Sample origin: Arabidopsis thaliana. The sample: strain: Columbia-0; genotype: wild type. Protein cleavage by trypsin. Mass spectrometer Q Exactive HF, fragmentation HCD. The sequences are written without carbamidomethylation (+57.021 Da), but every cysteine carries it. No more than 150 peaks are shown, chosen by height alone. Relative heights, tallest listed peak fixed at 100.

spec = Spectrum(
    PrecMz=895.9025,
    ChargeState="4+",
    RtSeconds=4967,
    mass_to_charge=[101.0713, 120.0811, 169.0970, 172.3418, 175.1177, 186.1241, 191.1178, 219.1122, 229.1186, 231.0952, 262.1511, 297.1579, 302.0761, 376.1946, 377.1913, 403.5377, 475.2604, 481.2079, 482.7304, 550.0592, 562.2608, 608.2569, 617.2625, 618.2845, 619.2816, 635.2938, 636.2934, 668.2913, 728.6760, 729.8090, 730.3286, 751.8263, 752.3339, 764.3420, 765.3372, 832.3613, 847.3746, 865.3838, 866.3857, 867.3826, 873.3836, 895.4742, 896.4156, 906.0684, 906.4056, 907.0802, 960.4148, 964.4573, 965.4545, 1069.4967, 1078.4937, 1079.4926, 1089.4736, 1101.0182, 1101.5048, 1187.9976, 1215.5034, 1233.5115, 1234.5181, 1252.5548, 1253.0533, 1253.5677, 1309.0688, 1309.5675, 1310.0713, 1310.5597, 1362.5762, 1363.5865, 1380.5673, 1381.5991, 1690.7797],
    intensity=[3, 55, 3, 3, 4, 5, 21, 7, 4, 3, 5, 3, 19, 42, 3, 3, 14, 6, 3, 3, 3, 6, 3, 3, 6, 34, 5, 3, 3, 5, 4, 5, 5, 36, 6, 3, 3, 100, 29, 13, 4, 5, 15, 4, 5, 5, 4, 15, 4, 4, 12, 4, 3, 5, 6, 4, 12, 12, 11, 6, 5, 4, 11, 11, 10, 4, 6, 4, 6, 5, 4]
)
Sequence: AFFDVHDQEGSFPGGVHLEM[Oxidation]TGQNVTECVGGSR
Estimated probability: 0.99
Modified residues: oxidation on M20
Intensity explained: 79%
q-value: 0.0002
Neutral mass: 3579.581 Da
Fragment matches: 101.07 Q immonium, 120.08 F immonium, 175.12 y1, 191.12 a2, 219.11 b2, 231.10 int. TE, 262.15 y2, 376.19 y4, 475.26 y5, 481.21 b4, 482.73 y9(2+), 562.26 b5-H2O, 608.26 b11-H2O(2+), 617.26 b11(2+), 635.29 y6, 636.29 y6 iso1, 730.33 b13-H2O(2+), 764.34 y7, 832.36 b7, 847.37 y8-H2O, 865.38 y8, 866.39 y8 iso1, 867.38 y8 iso2, 906.07 b25(3+), 906.41 b25(3+) iso1, 960.41 b8, 964.46 y9, 965.45 y9 iso1, 1078.49 y10, 1079.49 y10 iso1, 1089.47 b9, 1101.02 y21(2+), 1215.50 b11-H2O, 1233.51 b11, 1234.52 b11 iso1, 1309.07 b24(2+), 1309.57 b24(2+) iso1, 1310.07 b24(2+) iso2, 1362.58 b12-H2O, 1363.59 b12-H2O iso1, 1380.57 b12, 1690.78 b16